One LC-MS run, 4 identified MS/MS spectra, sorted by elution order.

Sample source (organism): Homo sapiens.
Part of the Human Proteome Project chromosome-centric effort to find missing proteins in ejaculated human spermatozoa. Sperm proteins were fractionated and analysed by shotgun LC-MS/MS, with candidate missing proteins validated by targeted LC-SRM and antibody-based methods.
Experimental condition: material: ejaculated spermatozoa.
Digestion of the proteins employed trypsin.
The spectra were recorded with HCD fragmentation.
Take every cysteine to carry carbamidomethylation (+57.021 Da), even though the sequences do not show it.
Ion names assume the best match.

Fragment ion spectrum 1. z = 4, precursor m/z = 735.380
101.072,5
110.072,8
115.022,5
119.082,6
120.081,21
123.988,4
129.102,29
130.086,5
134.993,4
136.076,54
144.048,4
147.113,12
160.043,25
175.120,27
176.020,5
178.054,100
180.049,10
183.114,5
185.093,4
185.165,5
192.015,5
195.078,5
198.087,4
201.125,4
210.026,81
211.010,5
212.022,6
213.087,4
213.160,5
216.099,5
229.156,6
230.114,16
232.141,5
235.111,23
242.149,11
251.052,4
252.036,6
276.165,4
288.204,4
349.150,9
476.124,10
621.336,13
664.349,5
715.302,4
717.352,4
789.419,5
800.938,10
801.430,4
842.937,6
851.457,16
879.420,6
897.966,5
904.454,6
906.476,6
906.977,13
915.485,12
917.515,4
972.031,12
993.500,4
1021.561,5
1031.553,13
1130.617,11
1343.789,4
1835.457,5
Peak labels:
147.11,y1
789.42,y6
917.52,y7
1031.55,y8
1130.62,y9
800.94,y13++
851.46,y14++
915.49,y15++
972.03,y16++
1021.56,y17++
230.11,b2
129.10,y1-H2O
130.09,y1-NH3
842.94,y14-NH3++
906.48,y15-H2O++
906.98,y15-NH3++
213.09,b2-NH3
715.30,b8-H2O
101.07,Imm-Q
136.08,Imm-Y
Top hit: TQGGSQSSYVLQTEELVVNKQQRETK isolated at M+1
Confidence: 90%
Calculated monoisotopic mass: 2936.4839 Da
Cleavages seen: 11 of 25
From protein: Semenogelin-2 (SEMG2, Q02383)
Measured neutral mass: 2937.491 Da (M+1 peak)

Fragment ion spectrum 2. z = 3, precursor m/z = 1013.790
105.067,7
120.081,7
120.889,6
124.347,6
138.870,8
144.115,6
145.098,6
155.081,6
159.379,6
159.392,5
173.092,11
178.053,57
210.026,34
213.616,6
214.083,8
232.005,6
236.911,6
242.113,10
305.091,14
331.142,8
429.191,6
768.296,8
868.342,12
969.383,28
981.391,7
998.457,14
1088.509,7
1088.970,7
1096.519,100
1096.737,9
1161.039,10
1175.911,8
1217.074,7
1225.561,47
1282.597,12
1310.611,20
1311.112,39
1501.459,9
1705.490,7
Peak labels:
868.34,y7
969.38,y8
998.46,y17++
1096.52,y19++
1161.04,y20++
1225.56,y21++
1310.61,y23++
173.09,b2
155.08,b2-H2O
242.11,b3-H2O
145.10,a2
305.09,SCG internal
331.14,CGL internal
1311.11,y23++ isotope
Top hit: ATSCGLEEPVSYRGVTYSLTTNCCTGR
Confidence: 90%
Calculated monoisotopic mass: 3038.3532 Da
Cleavages seen: 8 of 26
From protein: Sperm acrosome membrane-associated protein 4 (SPACA4, Q8TDM5)
Measured neutral mass: 3038.348 Da

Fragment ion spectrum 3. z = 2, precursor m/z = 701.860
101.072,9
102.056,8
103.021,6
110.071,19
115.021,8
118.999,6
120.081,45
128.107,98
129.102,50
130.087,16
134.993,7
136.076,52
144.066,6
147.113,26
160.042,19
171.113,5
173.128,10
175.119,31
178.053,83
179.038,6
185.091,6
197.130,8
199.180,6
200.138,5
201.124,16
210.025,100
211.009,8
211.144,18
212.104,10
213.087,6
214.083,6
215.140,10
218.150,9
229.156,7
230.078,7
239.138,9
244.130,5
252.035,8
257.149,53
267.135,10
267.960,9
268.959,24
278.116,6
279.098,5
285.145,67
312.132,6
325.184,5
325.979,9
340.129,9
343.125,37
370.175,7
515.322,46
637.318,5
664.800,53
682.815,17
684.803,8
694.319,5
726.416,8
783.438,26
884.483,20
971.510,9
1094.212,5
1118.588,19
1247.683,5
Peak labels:
147.11,y1
218.15,y2
515.32,y5
726.42,y7
783.44,y8
884.48,y9
971.51,y10
1118.59,y11
285.15,b2
129.10,y1-H2O
130.09,y1-NH3
200.14,y2-H2O
201.12,y2-NH3
267.14,b2-H2O
128.11,a1
257.15,a2
370.18,TGPN internal
102.06,Imm-E
120.08,Imm-F
Top hit: (+42.01)-LEFSTGPNPSIAK
Confidence: 90%
Calculated monoisotopic mass: 1401.7140 Da
Cleavages seen: 8 of 12
From protein: Protein-glutamine gamma-glutamyltransferase 4 (TGM4, P49221)
Measured neutral mass: 1401.705 Da

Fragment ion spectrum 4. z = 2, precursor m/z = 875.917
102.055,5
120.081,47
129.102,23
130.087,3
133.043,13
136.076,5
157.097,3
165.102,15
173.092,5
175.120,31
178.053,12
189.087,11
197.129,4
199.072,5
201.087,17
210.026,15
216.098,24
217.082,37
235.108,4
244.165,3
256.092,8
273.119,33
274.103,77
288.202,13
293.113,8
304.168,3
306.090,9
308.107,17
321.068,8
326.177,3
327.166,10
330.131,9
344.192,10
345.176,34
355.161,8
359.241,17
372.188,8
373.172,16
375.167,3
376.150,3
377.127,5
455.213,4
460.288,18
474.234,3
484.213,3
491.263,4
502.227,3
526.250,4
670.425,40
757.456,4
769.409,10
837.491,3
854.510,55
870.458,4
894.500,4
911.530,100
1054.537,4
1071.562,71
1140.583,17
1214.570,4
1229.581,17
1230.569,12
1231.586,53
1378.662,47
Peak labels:
175.12,y1
288.20,y2
359.24,y3
460.29,y4
670.43,y6
757.46,y7
854.51,y8
911.53,y9
1071.56,y10
1231.59,y11
1378.66,y12
217.08,b2
274.10,b3
373.17,b4
894.50,y9-NH3
1054.54,y10-NH3
1214.57,y11-NH3
199.07,b2-H2O
256.09,b3-H2O
355.16,b4-H2O
502.23,b5-H2O
189.09,a2
345.18,a4
129.10,GV-CO internal
157.10,GV internal
173.09,TA internal
304.17,GVF internal
308.11,FC internal
321.07,CC internal
120.08,Imm-F
133.04,Imm-C(cam)
Top hit: SQ(+0.98)GVFCCGPSPLTAIR
Confidence: 99%
Calculated monoisotopic mass: 1749.8178 Da
Cleavages seen: 13 of 15
From protein: Protein-glutamine gamma-glutamyltransferase 4 (TGM4, P49221)
Measured neutral mass: 1749.819 Da